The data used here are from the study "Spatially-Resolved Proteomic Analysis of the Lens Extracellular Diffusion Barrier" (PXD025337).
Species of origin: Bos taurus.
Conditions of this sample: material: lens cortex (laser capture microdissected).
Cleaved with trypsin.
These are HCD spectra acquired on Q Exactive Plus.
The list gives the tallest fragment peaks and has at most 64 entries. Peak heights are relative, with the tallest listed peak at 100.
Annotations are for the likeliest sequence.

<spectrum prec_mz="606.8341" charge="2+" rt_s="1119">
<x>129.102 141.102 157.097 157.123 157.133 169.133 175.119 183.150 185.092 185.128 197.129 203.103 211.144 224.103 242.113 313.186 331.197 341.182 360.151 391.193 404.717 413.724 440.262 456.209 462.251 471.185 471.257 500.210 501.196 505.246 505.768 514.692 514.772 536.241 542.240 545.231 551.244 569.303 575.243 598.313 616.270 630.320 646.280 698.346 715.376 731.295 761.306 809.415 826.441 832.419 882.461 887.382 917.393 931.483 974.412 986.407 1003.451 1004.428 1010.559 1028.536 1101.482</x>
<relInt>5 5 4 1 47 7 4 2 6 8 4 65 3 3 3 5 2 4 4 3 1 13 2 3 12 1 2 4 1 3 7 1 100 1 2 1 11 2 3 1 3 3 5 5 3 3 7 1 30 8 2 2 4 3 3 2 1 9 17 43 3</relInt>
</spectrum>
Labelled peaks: 203.10 y2+ +PS, 331.20 y3+ +K, 832.42 y7+, 931.48 y8+ +V, 1028.54 y9+ +P, 514.77 y9++, 185.13 b2+ +AI, 882.46 b8+, 1010.56 b9+ +K, 185.09 y2-H2O+, 313.19 y3-H2O+, 505.77 y9-H2O++, 157.13 a2+, 169.13 internal PV-CO, 183.15 internal IP-CO, 197.13 internal PV, 211.14 internal IP, 440.26 internal PVSR, 569.30 internal PVSRE, 698.35 internal PVSREE
Matches:
* AIPVSREEKPS (0.98)
Explained intensity: 66%
From protein: Alpha-crystallin A chain (CRYAA, P02470)
Neutral mass: 1211.654 Da
Peptide ends: one end was not made by the enzyme